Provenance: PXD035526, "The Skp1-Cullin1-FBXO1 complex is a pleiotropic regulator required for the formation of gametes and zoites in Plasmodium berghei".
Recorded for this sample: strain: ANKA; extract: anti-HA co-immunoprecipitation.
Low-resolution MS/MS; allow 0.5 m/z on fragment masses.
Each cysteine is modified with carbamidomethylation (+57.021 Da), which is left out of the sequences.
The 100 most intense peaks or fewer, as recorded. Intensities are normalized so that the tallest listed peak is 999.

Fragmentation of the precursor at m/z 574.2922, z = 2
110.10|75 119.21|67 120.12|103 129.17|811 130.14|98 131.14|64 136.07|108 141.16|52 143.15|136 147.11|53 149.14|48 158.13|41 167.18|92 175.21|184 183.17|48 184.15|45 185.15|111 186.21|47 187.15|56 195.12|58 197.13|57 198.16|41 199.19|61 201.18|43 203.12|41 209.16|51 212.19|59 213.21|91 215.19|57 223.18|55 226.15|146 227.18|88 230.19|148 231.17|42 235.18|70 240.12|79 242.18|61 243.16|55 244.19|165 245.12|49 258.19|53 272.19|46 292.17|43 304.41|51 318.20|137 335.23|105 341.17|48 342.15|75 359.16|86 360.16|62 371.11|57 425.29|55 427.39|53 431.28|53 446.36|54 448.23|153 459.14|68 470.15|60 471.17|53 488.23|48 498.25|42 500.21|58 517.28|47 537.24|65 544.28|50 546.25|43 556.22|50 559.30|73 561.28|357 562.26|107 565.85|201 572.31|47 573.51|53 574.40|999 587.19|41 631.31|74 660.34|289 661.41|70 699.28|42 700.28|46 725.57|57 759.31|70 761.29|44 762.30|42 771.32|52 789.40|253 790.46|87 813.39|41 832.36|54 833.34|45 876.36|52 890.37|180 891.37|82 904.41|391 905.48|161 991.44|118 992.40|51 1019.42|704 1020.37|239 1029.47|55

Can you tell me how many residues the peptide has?
The peptide is 9 residues long.

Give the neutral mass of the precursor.
Result 1146.570 Da; calc: (m/z − 1.00728) × 2.

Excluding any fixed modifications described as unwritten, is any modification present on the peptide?
No reportable modification.

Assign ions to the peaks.
175.21 = y1, 335.23 = y2, 448.23 = y3, 561.28 = y4, 660.34 = y5, 789.40 = y6, 904.41 = y7, 1019.42 = y8, 244.19 = b2, 359.16 = b3, 488.23 = b4, 587.19 = b5, 700.28 = b6, 813.39 = b7, 158.13 = y1-NH3, 431.28 = y3-NH3, 544.28 = y4-NH3, 771.32 = y6-H2O, 226.15 = b2-H2O, 341.17 = b3-H2O, 342.15 = b3-NH3, 470.15 = b4-H2O, 559.30 = a5, 562.26 = y4+i, 661.41 = y5+i, 790.46 = y6+i, 905.48 = y7+i, 1020.37 = y8+i

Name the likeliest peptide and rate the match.
  KDDEVLICR [almost certain]

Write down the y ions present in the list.
y1, y2, y3, y4, y5, y6, y7 and y8.

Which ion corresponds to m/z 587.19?
m/z 587.19: b5, the first 5 residues (KDDEV), charge 1+.